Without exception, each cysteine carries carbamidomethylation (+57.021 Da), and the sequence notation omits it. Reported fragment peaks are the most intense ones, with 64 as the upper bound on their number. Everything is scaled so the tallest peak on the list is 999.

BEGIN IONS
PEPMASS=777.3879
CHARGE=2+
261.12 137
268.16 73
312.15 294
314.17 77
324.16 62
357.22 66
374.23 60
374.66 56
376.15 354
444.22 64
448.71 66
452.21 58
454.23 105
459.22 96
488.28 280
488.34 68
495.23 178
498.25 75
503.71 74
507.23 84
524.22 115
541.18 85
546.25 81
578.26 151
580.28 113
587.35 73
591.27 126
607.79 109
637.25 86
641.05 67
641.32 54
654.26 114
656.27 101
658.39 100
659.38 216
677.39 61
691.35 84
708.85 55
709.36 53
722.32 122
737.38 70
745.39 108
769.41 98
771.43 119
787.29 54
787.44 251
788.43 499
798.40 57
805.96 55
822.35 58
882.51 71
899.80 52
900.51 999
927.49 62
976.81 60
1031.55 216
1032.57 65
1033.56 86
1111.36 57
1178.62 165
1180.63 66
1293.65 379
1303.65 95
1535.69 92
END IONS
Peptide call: M(ox)LDFMLEAVNNIK
Confidence in the match: 99%
Mods: oxidation on M1 | Molecular formula: C68H112N16O21S2 | Theoretical neutral mass: 1552.7629 Da | Precursor error: -1.1 ppm | Share of listed intensity explained: 49% | From protein: Polypeptide N-acetylgalactosaminyltransferase 3 (Galnt3, P70419) | Species: Mus musculus | Order not fixed by the main ion series: M1-L2, N11-K13
Assignments: 261.12 b2+ | 312.15 b3-CH4SO+ | 314.17 int LEA | 374.23 y3+ | 376.15 b3+ | 459.22 b4-CH4SO+ | 488.28 y4+ | 507.23 int LDFM | 587.35 y5+ | 654.26 b5+ | 658.39 y6+ | 745.39 precursor-CH4SO++ | 769.41 y7-H2O+ | 787.44 y7+ | 882.51 y8-H2O+ | 900.51 y8+ | 1031.55 y9+ | 1178.62 y10+ | 1293.65 y11+

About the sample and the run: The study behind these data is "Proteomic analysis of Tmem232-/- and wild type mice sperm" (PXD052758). The material is from Mus musculus. Recorded for this sample: material: sperm from caudal epididymis; time: 8 weeks old; multiplexed genotypes: Tmem232 knockout and wild type. Proteins were proteolysed with trypsin. The measurements were made on timsTOF Pro. Fragment peaks have been charge-reduced to 1+ wherever their charge could be determined.